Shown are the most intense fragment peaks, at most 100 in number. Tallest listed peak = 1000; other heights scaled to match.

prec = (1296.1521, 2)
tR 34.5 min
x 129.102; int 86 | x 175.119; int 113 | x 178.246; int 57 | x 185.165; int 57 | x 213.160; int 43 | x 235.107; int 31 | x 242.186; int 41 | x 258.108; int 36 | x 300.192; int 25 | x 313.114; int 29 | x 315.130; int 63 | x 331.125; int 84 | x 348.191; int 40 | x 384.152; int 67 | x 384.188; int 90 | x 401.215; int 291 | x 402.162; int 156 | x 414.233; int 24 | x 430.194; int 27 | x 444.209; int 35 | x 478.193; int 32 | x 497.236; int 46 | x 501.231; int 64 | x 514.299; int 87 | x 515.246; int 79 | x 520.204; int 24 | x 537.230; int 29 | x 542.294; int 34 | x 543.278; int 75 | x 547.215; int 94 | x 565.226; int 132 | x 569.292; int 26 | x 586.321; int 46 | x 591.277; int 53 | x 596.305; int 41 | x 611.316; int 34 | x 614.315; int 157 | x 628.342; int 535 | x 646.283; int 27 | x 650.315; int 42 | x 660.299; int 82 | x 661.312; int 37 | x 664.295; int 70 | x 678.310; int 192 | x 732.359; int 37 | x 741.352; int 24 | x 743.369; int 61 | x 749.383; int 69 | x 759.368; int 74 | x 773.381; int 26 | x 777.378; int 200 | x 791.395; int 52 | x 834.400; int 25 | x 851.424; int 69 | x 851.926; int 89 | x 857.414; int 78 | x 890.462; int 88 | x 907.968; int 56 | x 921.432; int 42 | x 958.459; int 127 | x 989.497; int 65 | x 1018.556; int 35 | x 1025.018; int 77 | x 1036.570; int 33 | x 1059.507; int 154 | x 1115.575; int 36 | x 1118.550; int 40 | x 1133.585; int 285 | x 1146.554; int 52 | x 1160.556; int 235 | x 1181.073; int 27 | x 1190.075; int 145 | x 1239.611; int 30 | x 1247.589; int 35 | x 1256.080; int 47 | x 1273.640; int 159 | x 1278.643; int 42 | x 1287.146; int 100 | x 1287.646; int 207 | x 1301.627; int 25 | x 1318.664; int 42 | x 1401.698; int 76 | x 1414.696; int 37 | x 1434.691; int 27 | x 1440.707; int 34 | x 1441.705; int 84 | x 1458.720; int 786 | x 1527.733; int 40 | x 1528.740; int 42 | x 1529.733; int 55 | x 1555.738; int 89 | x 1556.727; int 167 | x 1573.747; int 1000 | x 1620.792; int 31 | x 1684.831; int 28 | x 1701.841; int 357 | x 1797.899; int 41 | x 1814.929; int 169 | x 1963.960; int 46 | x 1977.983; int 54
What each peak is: 175.119 y1; 401.215 y3; 514.299 y4; 628.342 y5; 743.369 y6; 857.414 y7; 958.459 y8; 1059.507 y9; 1160.556 y10; 1273.640 y11; 1401.698 y12; 1458.720 y13; 1573.747 y14; 1701.841 y15; 851.424 y15(2+); 1814.929 y16; 907.968 y16(2+); 1977.983 y17; 989.497 y17(2+); 1025.018 y18(2+); 1146.554 y21(2+); 1190.075 y22(2+); 1239.611 y23(2+); 213.160 b2; 300.192 b3; 414.233 b5; 543.278 b6; 614.315 b7; 777.378 b8; 890.462 b9; 1018.556 b10; 1133.585 b11; 1318.664 b13; 1963.960 b19; 384.188 y3-NH3; 611.316 y5-NH3; 1440.707 y13-H2O; 1441.705 y13-NH3; 1555.738 y14-H2O; 1556.727 y14-NH3; 1797.899 y16-NH3; 1181.073 y22-H2O(2+); 596.305 b7-H2O; 759.368 b8-H2O; 1115.575 b11-H2O; 1301.627 b13-NH3; 185.165 a2; 586.321 a7; 749.383 a8; 1287.146 precursor-H2O(2+); 1287.646 precursor-NH3(2+); 235.107 internal AY; 242.186 internal LK; 258.108 internal GEA; 313.114 internal TND-H2O; 315.130 internal GGEA; 331.125 internal TND; 348.191 internal AYL; 851.926 y15(2+) 13C
Proposed sequence: IVSGGEAYLKDGQLTTTNDNLPER (99%)
PTMs: none
Calculated mass: 2590.2875 Da
Matched intensity: 78%
Bonds covered: 21 of 23
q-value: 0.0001
Precursor neutral mass: 2590.290 Da
Residues the ladder does not order: P22-E23

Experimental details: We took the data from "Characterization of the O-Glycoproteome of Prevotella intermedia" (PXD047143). Species sampled: Prevotella intermedia ATCC 25611 = DSM 20706. Conditions of this sample: strain: ATCC 25611. The proteins underwent trypsin digestion. Instrument | Orbitrap Fusion Lumos.